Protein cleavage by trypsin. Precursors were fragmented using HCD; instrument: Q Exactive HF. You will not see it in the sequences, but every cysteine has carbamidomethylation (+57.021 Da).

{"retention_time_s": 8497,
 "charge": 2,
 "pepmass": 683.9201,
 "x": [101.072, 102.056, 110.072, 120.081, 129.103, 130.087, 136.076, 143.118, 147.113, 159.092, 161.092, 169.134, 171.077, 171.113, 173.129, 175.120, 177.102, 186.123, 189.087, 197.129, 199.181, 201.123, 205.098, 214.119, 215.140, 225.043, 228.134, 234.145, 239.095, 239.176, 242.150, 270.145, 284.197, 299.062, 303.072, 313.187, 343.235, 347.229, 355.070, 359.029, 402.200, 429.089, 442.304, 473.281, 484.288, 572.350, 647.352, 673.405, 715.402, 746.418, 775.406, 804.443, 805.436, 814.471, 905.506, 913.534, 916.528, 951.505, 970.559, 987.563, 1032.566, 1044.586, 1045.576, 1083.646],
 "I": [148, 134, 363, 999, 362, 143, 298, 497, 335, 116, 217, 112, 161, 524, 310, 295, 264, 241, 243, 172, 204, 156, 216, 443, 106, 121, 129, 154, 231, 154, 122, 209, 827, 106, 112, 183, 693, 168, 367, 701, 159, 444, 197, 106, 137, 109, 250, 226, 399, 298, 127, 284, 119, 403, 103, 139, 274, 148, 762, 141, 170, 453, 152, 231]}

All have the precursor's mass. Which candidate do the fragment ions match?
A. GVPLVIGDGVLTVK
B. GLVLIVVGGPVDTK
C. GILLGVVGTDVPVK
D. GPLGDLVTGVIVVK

Candidate C.

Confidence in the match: 99%
Matched peaks:
284.197 → b3
970.559 → y10
343.235 → y3
171.113 → b2
143.118 → a2
814.471 → y8
715.402 → y7
129.103 → y1-H2O
147.113 → y1
1083.646 → y11
442.304 → y4
313.187 → int(GVVG)
130.087 → y1-NH3
913.534 → y9
Probably mixed in: TSVNVVGDSFGAGIVYHLSK (3+), giving b2 189.087, y2 234.145, y3 347.229, b4 402.200, y4 484.288, y5 647.352, y6 746.418, y8 916.528, y9 987.563, y10 1044.586